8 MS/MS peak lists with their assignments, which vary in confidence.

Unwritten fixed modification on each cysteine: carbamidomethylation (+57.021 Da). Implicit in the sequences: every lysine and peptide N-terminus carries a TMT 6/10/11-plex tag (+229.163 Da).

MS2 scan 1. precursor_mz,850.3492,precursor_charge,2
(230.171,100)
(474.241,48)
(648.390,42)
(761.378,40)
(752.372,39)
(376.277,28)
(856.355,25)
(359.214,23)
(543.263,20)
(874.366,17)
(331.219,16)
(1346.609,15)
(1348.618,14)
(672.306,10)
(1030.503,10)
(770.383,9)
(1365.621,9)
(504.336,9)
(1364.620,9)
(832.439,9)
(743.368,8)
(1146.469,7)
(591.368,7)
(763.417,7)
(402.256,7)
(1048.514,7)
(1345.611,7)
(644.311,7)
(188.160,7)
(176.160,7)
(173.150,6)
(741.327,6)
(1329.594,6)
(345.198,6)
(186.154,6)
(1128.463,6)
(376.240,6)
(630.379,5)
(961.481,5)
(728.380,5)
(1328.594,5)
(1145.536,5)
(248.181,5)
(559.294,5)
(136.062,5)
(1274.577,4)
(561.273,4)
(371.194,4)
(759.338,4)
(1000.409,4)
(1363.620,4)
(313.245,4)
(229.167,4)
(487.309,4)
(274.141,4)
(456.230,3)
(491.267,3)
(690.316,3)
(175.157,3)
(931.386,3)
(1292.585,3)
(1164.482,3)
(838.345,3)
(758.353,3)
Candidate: EDS[Phospho]ES[Phospho]DGSQK (prob. 65%) / EDSES[Phospho]DGS[Phospho]QK (prob. 20%) / EDS[Phospho]ESDGS[Phospho]QK (prob. 15%)
What each peak is for the leading candidate:
tag ion	230.171
a(1)+	331.219
b(1)+	359.214
y(1)+	376.277
b(2)-H2O+	456.230
b(2)+	474.241
y(2)-NH3+	487.309
y(2)+	504.336
b(3)-H3PO4+	543.263
y(3)+	591.368
y(4)-H2O+	630.379
y(4)+	648.390
b(4)-H3PO4+	672.306
y(5)+	763.417
y(6)-H3PO4+	832.439
y(7)-H3PO4+	961.481

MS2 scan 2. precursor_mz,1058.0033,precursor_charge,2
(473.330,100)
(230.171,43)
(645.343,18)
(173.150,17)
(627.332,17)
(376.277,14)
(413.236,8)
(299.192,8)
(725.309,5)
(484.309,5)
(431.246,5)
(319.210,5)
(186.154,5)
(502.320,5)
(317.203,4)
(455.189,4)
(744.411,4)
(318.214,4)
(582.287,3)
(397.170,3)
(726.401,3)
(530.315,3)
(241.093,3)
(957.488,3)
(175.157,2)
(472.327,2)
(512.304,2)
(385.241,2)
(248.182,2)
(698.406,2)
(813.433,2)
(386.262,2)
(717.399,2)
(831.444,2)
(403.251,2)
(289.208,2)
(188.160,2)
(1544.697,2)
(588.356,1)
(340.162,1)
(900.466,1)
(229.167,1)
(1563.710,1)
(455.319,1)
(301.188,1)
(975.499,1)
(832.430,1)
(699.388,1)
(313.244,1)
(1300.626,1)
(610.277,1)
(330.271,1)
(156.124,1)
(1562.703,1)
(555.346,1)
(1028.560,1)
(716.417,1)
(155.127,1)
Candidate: SNVDVSS[Phospho]GVEDEDPK (prob. 80%) / SNVDVS[Phospho]SGVEDEDPK (prob. 10%)
What each peak is for the leading candidate:
tag ion	230.171
a(1)+	289.208
b(1)+	317.203
y(1)+	376.277
a(2)+	403.251
b(2)-H2O+	413.236
b(2)+	431.246
y(2)-H2O+	455.319
y(2)+	473.330
a(3)+	502.320
b(3)-H2O+	512.304
b(3)+	530.315
y(3)+	588.356
b(4)-H2O+	627.332
b(4)+	645.343
y(4)-H2O+	699.388
a(5)+	716.417
y(4)+	717.399
b(5)-H2O+	726.401
b(5)+	744.411
b(6)-H2O+	813.433
b(6)+	831.444
y(5)+	832.430
b(7)-H3PO4+	900.466
b(8)-H3PO4+	957.488
b(11)-H3PO4+	1300.626
b(13)-H3PO4+	1544.697

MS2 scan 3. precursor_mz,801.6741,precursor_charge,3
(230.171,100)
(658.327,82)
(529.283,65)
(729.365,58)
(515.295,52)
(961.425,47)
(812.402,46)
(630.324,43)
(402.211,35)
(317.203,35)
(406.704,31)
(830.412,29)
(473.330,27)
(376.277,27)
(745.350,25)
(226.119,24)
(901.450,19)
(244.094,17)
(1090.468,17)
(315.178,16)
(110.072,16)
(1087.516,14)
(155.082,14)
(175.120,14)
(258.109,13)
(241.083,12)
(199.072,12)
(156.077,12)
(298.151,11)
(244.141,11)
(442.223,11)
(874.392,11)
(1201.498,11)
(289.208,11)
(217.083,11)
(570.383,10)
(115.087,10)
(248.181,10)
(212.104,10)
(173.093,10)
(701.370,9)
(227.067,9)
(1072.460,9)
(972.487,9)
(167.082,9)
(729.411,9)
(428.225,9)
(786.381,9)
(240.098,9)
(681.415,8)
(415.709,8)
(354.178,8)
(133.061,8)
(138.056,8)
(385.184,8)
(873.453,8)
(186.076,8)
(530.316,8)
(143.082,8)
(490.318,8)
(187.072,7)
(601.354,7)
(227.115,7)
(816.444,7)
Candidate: SPDEATAADQESEDDLSAS[Phospho]R (prob. 95%)
Formula: C89[13C]4H149N25[15N]O46P | Calculated mass: 2401.9961 Da | Share of listed intensity explained: 71%
What each peak is:
AA-CO internal	115.087
AA internal	143.082
AT-H2O internal	155.082
AT internal	173.093
y(1)+	175.120
AD internal	187.072
ES-H2O internal	199.072
ES internal	217.083
tag ion	230.171
QE-H2O internal	240.098
DQ internal	244.094
y(2)-H3PO4+	244.141
QE internal	258.109
a(1)+	289.208
y(3)-H3PO4+	315.178
b(1)+	317.203
y(4)-H3PO4+	402.211
y(5)-H3PO4+	515.295
b(3)+	529.283
y(6)-H3PO4+	630.324
b(4)+	658.327
a(5)+	701.370
b(5)+	729.365
y(7)-H3PO4+	745.350
b(6)-H2O+	812.402
b(6)+	830.412
a(7)+	873.453
y(8)-H3PO4+	874.392
b(7)+	901.450
y(9)-H3PO4+	961.425
b(8)+	972.487
b(9)+	1087.516
y(10)-H3PO4+	1090.468

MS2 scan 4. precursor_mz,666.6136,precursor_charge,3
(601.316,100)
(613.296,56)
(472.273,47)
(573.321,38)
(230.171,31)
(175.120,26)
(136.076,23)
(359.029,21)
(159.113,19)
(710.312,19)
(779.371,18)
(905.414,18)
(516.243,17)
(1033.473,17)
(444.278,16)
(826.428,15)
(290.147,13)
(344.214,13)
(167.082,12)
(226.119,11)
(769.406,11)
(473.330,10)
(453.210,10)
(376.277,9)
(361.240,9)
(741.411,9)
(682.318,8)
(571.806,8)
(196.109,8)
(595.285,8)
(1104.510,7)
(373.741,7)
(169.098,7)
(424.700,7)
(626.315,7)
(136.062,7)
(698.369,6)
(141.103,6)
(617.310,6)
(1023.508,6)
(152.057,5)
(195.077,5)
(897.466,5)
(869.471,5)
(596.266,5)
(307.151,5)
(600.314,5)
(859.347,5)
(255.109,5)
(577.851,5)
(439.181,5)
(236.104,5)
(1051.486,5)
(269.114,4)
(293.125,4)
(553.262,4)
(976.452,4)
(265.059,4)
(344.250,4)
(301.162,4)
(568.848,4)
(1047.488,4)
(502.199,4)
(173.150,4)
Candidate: GGQEPAGAGS[Phospho]PS[Phospho]PPEDR (prob. 99%)
Formula: C73[13C]4H123N22[15N]O35P2 | Calculated mass: 1996.8132 Da | Share of listed intensity explained: 62%
What each peak is:
PA-CO internal	141.103
PA internal	169.098
y(1)+	175.120
PAG internal	226.119
tag ion	230.171
S[Phospho]P internal	265.059
y(2)+	290.147
y(5)++	307.151
b(2)+	344.214
y(7)++	439.181
a(3)+	444.278
b(3)+	472.273
y(9)-H3PO4++	502.199
y(4)+	516.243
a(4)+	573.321
y(5)-H2O+	595.285
y(5)-NH3+	596.266
b(4)+	601.316
y(5)+	613.296
y(6)-H3PO4+	682.318
b(5)+	698.369
a(6)+	741.411
b(6)+	769.406
y(7)-H3PO4+	779.371
b(7)+	826.428
a(8)+	869.471
b(8)+	897.466
b(10)-H3PO4+	1023.508

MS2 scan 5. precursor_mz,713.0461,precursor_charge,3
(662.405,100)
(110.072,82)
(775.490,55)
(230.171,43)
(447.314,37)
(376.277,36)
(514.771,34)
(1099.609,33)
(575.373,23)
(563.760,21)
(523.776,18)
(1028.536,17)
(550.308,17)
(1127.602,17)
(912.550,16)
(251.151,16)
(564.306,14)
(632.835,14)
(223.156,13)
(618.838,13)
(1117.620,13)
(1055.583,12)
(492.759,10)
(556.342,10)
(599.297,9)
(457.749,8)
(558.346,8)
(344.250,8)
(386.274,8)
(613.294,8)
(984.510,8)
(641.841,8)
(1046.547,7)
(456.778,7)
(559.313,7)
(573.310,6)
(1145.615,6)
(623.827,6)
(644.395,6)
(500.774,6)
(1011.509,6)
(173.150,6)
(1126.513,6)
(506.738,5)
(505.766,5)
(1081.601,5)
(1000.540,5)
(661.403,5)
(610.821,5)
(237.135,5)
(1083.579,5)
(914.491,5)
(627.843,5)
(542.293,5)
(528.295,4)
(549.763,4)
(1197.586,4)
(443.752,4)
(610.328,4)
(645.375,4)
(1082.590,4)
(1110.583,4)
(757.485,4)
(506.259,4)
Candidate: RTS[Phospho]TQENVHLSQAK (prob. 50%) / RT[Phospho]STQENVHLSQAK (prob. 30%) / RTST[Phospho]QENVHLSQAK (prob. 15%)
What each peak is for the leading candidate:
imm(H)	110.072
HL-CO internal	223.156
tag ion	230.171
VH internal	237.135
HL internal	251.151
y(1)+	376.277
b(1)+	386.274
y(2)+	447.314
y(6)++	456.778
b(6)-H3PO4++	457.749
b(6)++	506.738
b(7)-H3PO4++	514.771
b(3)-H3PO4+	556.342
y(3)-NH3+	558.346
b(7)++	563.760
b(8)-H3PO4++	564.306
y(3)+	575.373
b(8)++	613.294
b(9)-H3PO4++	632.835
y(4)-H2O+	644.395
y(4)-NH3+	645.375
y(4)+	662.405
y(5)-H2O+	757.485
y(5)+	775.490
y(6)+	912.550
b(6)-H3PO4+	914.491
b(7)-H3PO4+	1028.536
b(7)+	1126.513
b(8)-H3PO4+	1127.602

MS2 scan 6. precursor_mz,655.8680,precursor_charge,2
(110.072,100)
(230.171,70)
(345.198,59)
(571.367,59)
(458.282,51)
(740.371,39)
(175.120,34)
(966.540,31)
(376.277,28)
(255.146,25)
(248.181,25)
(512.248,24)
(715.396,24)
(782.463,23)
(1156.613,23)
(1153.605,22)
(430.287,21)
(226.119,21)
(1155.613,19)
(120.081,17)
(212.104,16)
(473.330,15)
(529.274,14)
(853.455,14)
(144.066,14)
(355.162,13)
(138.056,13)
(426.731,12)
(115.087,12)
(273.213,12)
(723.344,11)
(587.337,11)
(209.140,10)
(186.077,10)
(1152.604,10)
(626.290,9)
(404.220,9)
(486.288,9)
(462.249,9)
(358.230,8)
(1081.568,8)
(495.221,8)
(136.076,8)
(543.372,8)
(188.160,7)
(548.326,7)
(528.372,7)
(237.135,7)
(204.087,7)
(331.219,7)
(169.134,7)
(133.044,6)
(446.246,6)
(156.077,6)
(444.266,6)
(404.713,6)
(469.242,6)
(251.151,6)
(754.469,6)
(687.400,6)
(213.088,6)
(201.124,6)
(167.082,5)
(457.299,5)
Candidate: DLLLGT[Phospho]TLR (prob. 65%) / DLLLGTT[Phospho]LR (prob. 30%)
What each peak is for the leading candidate:
y(1)+	175.120
tag ion	230.171
b(1)+	345.198
a(2)+	430.287
b(2)+	458.282
a(3)+	543.372
b(3)+	571.367
y(6)-NH3+	723.344
y(6)+	740.371
y(7)+	853.455
y(8)+	966.540

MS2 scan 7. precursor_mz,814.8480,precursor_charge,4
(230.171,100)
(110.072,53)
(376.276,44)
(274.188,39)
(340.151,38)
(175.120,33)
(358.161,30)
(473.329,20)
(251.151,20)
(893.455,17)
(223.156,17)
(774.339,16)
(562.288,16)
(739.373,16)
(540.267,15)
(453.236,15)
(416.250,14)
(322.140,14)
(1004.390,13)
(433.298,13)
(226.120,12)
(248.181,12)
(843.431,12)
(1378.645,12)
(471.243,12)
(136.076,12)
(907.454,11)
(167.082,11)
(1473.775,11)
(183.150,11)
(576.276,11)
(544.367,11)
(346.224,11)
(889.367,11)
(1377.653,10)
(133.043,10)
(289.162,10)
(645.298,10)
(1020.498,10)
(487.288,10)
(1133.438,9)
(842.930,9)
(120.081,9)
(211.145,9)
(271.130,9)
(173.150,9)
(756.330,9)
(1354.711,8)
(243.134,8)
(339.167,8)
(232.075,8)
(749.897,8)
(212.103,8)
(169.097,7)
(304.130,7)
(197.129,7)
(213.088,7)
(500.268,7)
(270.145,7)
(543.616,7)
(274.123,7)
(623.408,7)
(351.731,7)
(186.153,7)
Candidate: unassigned

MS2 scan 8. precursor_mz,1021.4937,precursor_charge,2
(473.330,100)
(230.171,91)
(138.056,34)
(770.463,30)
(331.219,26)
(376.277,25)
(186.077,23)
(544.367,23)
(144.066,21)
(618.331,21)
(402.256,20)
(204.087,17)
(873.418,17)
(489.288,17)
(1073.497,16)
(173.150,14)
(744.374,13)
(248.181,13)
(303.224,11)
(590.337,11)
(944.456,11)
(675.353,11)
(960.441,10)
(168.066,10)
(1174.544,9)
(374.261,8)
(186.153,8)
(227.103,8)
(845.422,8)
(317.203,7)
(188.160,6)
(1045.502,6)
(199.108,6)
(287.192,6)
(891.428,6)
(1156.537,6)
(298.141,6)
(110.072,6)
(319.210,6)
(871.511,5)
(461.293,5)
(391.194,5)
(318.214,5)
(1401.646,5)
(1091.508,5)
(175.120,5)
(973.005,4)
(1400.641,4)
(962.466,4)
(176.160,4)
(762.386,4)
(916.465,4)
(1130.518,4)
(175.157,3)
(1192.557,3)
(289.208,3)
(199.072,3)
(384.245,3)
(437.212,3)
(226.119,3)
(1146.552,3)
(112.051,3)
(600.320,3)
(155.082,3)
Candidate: TASEGSEAET[Phospho]PEAPK (prob. 95%) / TASEGS[Phospho]EAETPEAPK (prob. 5%)
Formula: C77[13C]8H139N18[15N]2O35P | Calculated mass: 2040.9658 Da | Share of listed intensity explained: 66%
What each peak is for the leading candidate:
PE-CO internal	199.108
PE internal	227.103
tag ion	230.171
PEA internal	298.141
a(1)+	303.224
b(1)+	331.219
a(2)+	374.261
y(1)+	376.277
b(2)-H2O+	384.245
b(2)+	402.256
a(3)+	461.293
y(2)+	473.330
b(3)+	489.288
y(3)+	544.367
a(4)+	590.337
b(4)-H2O+	600.320
b(4)+	618.331
b(5)+	675.353
b(6)-H2O+	744.374
b(6)+	762.386
y(5)+	770.463
b(7)-H2O+	873.418
b(7)+	891.428
b(8)-H2O+	944.456
b(8)+	962.466
b(9)-H2O+	1073.497
b(9)+	1091.508
b(10)-H3PO4+	1174.544
b(12)-H3PO4+	1400.641
b(12)-H3PO4+ 13C	1401.646

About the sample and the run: This sample is of Mus musculus origin. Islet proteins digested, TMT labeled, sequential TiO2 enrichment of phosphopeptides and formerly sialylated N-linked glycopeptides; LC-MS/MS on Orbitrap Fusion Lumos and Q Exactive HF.